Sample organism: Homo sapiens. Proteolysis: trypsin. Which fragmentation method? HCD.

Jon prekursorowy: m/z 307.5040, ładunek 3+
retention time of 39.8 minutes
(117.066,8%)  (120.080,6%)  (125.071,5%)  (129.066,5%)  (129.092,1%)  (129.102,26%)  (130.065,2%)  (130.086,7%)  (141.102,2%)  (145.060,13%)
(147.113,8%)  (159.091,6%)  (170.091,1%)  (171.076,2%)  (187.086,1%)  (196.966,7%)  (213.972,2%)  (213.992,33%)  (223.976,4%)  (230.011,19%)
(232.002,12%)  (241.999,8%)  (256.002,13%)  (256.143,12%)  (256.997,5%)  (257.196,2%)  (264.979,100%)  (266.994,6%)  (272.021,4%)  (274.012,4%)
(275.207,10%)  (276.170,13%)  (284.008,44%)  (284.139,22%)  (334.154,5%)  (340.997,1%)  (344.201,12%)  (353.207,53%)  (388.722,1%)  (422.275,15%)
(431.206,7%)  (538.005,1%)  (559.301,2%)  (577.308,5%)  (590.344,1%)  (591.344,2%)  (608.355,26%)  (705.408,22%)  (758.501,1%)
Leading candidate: SGAPWFKK - 99%
Mods: none | Elemental formula: C45H65N11O10 | Theoretical neutral mass: 919.4916 Da | Mass error: -1.5 ppm | Cleavages seen: 6 of 7 | Protein's organism: Homo sapiens | Neutral mass: 919.490 Da
Annotation:
(117.066,8%)[a2]  (120.080,6%)[imm(F)]  (125.071,5%)[n/a]  (129.066,5%)[n/a]  (129.092,1%)[n/a]  (129.102,26%)[y1-H2O]  (130.065,2%)[n/a]  (130.086,7%)[y1-NH3]  (141.102,2%)[n/a]  (145.060,13%)[b2]
(147.113,8%)[y1]  (159.091,6%)[imm(W)]  (170.091,1%)[n/a]  (171.076,2%)[n/a]  (187.086,1%)[n/a]  (196.966,7%)[n/a]  (213.972,2%)[n/a]  (213.992,33%)[n/a]  (223.976,4%)[n/a]  (230.011,19%)[n/a]
(232.002,12%)[n/a]  (241.999,8%)[n/a]  (256.002,13%)[n/a]  (256.143,12%)[n/a]  (256.997,5%)[n/a]  (257.196,2%)[y2-H2O]  (264.979,100%)[n/a]  (266.994,6%)[n/a]  (272.021,4%)[n/a]  (274.012,4%)[n/a]
(275.207,10%)[y2]  (276.170,13%)[n/a]  (284.008,44%)[n/a]  (284.139,22%)[n/a]  (334.154,5%)[n/a]  (340.997,1%)[n/a]  (344.201,12%)[n/a]  (353.207,53%)[y5++]  (388.722,1%)[y6++]  (422.275,15%)[y3]
(431.206,7%)[internal-PWF]  (538.005,1%)[n/a]  (559.301,2%)[internal-PWFK]  (577.308,5%)[n/a]  (590.344,1%)[y4-H2O]  (591.344,2%)[n/a]  (608.355,26%)[y4]  (705.408,22%)[y5]  (758.501,1%)[n/a]